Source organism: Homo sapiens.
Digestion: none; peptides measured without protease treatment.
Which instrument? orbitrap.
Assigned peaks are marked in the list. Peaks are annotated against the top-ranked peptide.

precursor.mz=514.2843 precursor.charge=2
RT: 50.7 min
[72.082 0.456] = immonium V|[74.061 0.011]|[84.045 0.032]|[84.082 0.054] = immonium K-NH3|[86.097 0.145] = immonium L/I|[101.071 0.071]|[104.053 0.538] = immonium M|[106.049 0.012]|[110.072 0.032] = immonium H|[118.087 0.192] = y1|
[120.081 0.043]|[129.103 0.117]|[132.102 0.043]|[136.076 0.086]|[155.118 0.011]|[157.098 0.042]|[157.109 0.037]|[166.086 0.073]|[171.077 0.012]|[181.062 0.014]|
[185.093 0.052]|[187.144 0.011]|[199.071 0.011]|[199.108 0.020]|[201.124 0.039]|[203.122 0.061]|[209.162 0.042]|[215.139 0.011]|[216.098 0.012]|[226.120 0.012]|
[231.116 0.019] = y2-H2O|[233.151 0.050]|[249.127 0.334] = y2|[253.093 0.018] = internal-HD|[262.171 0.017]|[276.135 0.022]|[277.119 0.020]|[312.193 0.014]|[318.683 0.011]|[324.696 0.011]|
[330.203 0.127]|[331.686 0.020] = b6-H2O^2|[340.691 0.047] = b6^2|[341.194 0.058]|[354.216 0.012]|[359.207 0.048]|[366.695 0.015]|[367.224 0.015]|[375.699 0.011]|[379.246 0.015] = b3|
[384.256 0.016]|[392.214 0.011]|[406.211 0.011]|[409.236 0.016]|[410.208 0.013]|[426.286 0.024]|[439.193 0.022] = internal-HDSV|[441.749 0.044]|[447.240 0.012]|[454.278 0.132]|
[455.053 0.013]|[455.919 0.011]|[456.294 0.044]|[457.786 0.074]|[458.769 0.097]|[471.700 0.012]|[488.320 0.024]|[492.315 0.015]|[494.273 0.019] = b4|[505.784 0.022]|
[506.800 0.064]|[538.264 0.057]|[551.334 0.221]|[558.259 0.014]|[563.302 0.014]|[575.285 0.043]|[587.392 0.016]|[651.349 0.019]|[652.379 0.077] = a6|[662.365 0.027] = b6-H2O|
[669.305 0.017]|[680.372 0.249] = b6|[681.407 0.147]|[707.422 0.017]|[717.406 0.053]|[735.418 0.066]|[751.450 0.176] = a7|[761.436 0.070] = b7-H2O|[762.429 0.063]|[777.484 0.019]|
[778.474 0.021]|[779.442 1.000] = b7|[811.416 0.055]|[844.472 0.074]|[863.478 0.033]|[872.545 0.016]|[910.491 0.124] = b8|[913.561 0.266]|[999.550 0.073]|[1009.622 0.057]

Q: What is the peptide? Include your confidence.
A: KLHDSVVMV
Assignment confidence: 99%
Another precursor seems to contribute: SPRIPPSQF (2+), giving y1 166.086, b2 185.093, b3 341.194, b4 454.278, b5 551.334, y5 575.285, b7 735.418, y7 844.472, b8 863.478